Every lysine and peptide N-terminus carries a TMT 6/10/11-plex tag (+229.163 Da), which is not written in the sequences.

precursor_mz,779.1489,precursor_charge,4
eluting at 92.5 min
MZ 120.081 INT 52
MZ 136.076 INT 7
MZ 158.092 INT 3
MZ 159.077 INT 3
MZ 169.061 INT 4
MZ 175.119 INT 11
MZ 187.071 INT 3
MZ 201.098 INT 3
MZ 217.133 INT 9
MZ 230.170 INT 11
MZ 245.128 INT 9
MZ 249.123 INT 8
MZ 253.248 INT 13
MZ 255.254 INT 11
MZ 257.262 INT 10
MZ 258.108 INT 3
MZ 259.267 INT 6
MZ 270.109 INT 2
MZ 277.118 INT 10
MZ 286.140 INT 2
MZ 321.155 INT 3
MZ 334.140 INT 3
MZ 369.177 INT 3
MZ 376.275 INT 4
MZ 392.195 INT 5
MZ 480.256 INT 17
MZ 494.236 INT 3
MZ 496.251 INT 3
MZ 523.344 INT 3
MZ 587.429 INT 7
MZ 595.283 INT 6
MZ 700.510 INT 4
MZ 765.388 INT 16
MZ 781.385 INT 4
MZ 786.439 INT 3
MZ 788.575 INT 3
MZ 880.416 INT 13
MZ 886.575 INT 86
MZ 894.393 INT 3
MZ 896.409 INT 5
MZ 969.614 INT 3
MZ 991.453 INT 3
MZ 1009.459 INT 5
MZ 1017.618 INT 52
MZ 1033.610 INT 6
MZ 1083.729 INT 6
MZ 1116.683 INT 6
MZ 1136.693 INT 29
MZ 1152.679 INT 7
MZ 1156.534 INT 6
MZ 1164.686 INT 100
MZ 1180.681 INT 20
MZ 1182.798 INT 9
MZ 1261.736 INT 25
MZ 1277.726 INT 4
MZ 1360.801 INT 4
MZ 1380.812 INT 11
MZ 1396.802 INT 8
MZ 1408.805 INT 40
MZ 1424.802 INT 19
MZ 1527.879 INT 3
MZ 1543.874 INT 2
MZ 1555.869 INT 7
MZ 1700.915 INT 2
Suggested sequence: KIADM[+15.9949]FPFFEGTVFEN[+0.9840]GIDAAYR, 55% / KIADMFP[+15.9949]FFEGTVFEN[+0.9840]GIDAAYR, 45%
Neutral mass: 3112.566 Da
Matched peaks for the leading candidate:
120.081 → immonium F
136.076 → immonium Y
158.092 → y1-NH3
175.119 → y1
230.170 → tag ion
258.108 → int(DAA)
286.140 → int(N[+0.9840]GI)
321.155 → y2-NH3
334.140 → int(FEG)
392.195 → y3-NH3
480.256 → y4
587.429 → b1
595.283 → y5
700.510 → b2
765.388 → y7
786.439 → b9++
880.416 → y8
886.575 → b4
969.614 → b5-CH4SO
991.453 → y9-H2O
1009.459 → y9
1033.610 → b5
1116.683 → b6-CH4SO
1152.679 → a6
1156.534 → y10
1180.681 → b6
1277.726 → b7
1360.801 → b8-CH4SO
1396.802 → a8
1424.802 → b8
1700.915 → b10

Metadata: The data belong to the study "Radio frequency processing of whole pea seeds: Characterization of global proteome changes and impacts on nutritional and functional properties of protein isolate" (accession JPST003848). The sample analysed here came from Lathyrus oleraceus subsp. oleraceus. Recorded for this sample: material: seed protein isolate. The proteins underwent trypsin digestion. The mass spectrometer used for acquisition was Q Exactive.